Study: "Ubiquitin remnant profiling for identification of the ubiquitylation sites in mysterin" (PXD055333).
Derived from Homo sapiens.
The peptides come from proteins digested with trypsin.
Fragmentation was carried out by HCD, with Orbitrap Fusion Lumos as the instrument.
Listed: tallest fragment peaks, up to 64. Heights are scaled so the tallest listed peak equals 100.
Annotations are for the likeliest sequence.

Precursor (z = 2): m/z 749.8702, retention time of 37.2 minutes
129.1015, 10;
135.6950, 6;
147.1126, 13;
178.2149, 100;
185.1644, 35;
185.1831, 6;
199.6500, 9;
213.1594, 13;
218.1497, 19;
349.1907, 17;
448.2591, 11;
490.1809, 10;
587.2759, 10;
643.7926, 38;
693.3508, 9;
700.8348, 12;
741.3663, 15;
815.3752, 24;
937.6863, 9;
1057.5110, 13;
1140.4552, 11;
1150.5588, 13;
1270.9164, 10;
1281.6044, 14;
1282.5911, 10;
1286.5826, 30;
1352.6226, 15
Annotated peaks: {"147.1126": "y1 +K", "218.1497": "y2 +A", "349.1907": "y3 +M", "448.2591": "y4 +V", "815.3752": "y7 +HDD", "1057.5110": "y8 +K(gg)", "1286.5826": "y10 +ND", "643.7926": "y10²⁺", "213.1594": "b2 +VI", "1150.5588": "b9", "1281.6044": "b10 +M", "1352.6226": "b11 +A", "129.1015": "y1-H2O", "185.1644": "a2", "741.3663": "parent-NH3²⁺"}
Peptide candidates:
1. VINDK(gg)HDDVMAK (prob. 99%)
Modified residues: a diglycine remnant of ubiquitin on K5
Cleavages seen: 7 of 11
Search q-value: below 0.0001
Protein match: 26S proteasome non-ATPase regulatory subunit 1 (PSMD1, Q99460)
Position in protein: 716-727
Taxon: Homo sapiens
Precursor neutral mass: 1497.726 Da
Residues the ladder does not order: V1-I2, N3-D4, H6-D8